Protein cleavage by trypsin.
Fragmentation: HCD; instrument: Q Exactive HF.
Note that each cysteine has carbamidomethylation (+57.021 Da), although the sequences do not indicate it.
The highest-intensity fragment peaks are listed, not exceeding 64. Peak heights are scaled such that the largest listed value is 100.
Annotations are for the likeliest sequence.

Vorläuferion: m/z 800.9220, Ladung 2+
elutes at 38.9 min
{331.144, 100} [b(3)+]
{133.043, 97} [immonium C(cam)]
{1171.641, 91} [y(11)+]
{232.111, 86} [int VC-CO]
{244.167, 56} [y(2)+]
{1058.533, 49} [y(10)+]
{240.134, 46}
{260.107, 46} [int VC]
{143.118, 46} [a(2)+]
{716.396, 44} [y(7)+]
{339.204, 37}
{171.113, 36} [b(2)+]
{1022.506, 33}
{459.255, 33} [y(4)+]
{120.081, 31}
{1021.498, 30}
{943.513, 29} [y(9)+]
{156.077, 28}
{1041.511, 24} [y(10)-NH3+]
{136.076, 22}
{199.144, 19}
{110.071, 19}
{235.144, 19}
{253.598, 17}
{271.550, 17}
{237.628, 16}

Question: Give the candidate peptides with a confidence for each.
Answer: AVCVIDNLSGINTPK
Confidence in the match: very high, 99%